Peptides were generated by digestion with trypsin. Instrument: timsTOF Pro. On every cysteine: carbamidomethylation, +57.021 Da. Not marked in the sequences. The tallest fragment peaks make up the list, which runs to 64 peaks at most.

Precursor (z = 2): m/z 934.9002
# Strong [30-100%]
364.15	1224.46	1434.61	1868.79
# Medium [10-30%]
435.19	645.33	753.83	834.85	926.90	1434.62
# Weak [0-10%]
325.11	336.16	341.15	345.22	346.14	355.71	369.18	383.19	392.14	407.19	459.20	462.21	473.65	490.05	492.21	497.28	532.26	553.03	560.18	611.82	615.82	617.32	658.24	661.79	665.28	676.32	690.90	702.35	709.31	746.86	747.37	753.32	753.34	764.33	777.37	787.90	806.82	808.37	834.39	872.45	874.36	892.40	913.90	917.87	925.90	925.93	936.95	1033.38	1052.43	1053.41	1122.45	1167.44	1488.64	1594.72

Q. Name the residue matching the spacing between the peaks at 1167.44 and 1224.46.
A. The match is glycine (G): gap 57.02, residue mass 57.02.

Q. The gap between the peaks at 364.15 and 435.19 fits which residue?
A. The peaks are 71.04 apart, matching alanine (A) with residue mass 71.04.

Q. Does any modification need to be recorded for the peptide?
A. No, there is none to report.

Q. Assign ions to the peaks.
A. 336.16 is a3, 345.22 is y3, 346.14 is b3-H2O, 364.15 is b3, 407.19 is a4, 435.19 is b4, 645.33 is b6, 676.32 is y6, 702.35 is b7, 709.31 is y13-NH3(2+), 753.32 is y14(2+), 777.37 is y7, 834.85 is y15(2+), 892.40 is y8, 925.90 is prec-H2O(2+), 1052.43 is y9, 1167.44 is y10, 1224.46 is y11, 1434.61 is y13, 1488.64 is y14-NH3, 1868.79 is prec

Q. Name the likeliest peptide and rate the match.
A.
1. AEYAPLGDCDTCNGLGR [99%]

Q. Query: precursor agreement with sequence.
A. The calculated value is m/z 934.8987, and the resulting error is +1.6 ppm.

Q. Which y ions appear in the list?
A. y3, y6, y7, y8, y9, y10, y11, y13, y14 and y15.